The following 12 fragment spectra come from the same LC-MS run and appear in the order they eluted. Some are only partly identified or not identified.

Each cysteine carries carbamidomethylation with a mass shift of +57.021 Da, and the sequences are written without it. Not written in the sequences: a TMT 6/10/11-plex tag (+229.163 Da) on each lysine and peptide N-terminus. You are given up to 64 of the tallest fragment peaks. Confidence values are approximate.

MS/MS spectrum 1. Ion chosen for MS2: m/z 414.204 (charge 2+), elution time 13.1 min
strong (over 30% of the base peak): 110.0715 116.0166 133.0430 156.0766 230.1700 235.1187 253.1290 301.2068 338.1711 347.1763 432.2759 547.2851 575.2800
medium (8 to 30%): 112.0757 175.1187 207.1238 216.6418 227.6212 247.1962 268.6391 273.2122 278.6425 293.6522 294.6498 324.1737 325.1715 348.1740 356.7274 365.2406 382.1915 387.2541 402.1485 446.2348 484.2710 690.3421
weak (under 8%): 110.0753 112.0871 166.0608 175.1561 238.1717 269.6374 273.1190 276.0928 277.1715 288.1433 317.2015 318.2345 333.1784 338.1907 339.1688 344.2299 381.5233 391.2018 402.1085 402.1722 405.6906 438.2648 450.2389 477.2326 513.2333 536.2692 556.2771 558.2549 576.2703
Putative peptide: no peptide assigned

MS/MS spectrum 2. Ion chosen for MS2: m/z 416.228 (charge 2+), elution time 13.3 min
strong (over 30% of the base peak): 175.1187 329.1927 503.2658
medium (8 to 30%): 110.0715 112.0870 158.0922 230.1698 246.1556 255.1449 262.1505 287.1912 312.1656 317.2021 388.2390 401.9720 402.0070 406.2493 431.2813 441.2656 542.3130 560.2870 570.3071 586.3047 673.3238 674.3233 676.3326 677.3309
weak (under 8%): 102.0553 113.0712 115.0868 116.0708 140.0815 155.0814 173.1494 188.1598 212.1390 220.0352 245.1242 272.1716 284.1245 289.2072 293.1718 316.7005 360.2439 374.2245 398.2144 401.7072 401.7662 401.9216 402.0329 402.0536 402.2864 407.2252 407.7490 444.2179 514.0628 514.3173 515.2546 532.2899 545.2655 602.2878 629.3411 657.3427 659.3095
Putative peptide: unknown

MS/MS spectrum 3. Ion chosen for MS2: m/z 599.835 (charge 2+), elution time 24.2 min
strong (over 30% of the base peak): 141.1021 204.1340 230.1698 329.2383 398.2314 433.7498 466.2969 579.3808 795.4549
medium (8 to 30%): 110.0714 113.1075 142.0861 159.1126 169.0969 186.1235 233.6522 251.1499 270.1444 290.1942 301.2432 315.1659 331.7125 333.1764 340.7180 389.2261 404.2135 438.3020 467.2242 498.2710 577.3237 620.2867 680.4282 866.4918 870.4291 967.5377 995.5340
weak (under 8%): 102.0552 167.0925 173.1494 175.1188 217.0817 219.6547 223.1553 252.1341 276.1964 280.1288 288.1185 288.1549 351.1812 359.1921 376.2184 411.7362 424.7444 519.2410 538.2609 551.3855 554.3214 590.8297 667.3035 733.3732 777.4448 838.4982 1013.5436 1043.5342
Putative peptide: VHREWSR
Certainty: tentative, 40%
Marked peaks:
102.06  Imm-E
110.07  Imm-H
175.12  y1
230.17  cleaved tag
301.24  a1
329.24  b1
438.30  a2
466.30  b2
590.83  parent-H2O++
733.37  y5
870.43  y6

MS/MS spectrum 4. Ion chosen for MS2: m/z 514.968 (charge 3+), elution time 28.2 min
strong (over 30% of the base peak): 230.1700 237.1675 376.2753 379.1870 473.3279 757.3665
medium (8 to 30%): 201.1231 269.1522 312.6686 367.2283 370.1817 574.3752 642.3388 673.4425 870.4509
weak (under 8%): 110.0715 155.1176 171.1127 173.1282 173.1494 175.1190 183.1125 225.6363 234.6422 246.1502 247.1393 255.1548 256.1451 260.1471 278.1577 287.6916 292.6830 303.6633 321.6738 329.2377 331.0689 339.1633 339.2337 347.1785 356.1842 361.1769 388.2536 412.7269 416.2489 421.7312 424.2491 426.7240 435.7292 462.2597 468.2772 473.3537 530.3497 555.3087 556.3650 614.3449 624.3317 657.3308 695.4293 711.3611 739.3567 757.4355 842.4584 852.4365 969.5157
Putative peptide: GEEPDIVTPK
Certainty: tentative, 40%
Marked peaks:
173.13  int. VT-CO
183.11  int. VT-H2O
201.12  int. VT
230.17  cleaved tag
237.17  y2++
287.69  y3++
376.28  y1
473.33  y2
556.37  y3-H2O
574.38  y3
673.44  y4
852.44  b6-H2O
969.52  b7

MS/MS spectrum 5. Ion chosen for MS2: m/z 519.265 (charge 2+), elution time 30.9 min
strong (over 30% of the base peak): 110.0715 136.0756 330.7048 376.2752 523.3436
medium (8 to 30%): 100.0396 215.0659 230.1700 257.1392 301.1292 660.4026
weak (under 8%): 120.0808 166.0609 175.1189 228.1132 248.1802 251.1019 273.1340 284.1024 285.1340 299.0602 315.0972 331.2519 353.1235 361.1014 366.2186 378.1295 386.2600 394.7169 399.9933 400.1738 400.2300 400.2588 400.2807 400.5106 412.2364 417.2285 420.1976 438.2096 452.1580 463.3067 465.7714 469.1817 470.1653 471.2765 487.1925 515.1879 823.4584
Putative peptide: unassigned

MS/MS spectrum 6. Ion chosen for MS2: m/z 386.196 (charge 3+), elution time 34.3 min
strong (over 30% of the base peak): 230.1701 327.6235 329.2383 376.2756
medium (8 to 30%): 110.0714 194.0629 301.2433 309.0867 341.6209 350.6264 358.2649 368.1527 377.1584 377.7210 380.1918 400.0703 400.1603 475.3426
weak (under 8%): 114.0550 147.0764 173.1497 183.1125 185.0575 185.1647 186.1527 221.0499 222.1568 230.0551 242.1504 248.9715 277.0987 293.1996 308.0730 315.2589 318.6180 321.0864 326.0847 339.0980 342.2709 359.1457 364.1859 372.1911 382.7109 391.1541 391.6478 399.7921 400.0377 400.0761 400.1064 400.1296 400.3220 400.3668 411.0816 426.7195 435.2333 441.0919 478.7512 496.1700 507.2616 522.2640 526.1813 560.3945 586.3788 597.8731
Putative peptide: unknown

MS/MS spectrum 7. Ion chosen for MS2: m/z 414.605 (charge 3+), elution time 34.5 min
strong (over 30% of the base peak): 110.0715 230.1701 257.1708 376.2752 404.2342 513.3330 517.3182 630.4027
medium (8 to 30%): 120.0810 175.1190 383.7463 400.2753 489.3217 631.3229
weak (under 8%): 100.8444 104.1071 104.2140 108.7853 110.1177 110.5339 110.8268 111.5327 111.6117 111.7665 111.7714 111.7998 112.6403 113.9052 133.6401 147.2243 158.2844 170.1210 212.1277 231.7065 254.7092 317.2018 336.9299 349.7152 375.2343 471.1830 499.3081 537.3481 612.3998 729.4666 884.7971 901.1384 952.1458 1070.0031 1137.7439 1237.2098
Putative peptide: SSILVHK
Certainty: tentative, 45%
Also possible: SSLLVHK - tentative, 45%
These differ only by I and L, which have the same mass.
Marked peaks for the leading candidate:
110.07  Imm-H
230.17  cleaved tag
257.17  y2++
317.20  b1
376.28  y1
404.23  b2
489.32  a3
499.31  b3-H2O
513.33  y2
517.32  b3
612.40  y3
630.40  b4
729.47  b5

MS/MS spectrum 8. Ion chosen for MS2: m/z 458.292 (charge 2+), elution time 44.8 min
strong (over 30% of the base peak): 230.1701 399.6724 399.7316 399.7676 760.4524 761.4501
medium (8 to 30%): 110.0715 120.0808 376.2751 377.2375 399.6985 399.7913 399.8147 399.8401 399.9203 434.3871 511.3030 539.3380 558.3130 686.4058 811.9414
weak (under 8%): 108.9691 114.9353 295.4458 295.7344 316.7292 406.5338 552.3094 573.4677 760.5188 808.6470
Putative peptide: not identified

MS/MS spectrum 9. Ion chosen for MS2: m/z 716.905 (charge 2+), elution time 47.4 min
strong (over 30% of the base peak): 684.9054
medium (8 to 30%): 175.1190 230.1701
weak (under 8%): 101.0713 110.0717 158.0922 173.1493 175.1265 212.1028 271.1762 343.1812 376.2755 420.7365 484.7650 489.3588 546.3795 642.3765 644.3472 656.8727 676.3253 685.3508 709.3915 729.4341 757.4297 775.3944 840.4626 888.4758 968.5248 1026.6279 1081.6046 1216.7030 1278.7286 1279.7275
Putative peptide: unknown

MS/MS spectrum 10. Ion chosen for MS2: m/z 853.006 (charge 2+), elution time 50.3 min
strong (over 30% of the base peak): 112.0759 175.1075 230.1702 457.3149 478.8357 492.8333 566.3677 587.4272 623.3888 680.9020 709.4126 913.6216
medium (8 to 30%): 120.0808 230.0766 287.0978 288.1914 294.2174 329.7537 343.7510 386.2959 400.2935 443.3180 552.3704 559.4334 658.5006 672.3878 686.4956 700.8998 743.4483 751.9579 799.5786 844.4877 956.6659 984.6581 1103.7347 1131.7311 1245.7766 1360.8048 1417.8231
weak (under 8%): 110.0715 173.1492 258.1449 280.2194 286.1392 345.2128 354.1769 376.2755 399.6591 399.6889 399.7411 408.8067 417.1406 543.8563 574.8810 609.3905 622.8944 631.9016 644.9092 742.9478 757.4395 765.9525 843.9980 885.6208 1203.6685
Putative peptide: no reliable match

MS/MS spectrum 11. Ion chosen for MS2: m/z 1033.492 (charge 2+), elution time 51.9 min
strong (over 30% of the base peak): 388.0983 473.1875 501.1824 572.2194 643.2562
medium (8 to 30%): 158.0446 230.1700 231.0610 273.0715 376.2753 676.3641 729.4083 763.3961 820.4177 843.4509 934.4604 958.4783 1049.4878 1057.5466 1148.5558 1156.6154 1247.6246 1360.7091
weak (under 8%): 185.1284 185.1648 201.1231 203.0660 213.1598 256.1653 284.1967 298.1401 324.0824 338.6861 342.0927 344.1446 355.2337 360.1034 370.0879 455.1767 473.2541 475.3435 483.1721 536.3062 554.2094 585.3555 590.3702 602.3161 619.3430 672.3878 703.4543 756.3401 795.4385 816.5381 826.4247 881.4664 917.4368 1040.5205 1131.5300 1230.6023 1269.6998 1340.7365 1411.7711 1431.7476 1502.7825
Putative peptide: no confident match

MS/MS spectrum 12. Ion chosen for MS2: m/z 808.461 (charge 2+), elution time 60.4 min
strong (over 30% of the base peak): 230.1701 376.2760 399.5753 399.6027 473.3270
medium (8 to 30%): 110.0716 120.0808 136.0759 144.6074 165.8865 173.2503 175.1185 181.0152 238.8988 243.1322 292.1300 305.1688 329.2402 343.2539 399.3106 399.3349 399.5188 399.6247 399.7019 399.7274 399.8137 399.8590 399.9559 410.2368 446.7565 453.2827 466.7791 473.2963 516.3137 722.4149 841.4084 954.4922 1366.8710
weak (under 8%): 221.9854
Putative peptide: no peptide assigned

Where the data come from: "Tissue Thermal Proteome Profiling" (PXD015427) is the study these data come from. The sample comes from Rattus norvegicus. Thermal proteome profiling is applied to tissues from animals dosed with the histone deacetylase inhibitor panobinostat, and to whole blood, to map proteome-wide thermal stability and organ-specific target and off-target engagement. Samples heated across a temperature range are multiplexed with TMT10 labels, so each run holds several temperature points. The digesting enzyme was trypsin. Instrument: Q Exactive (fragmentation by HCD).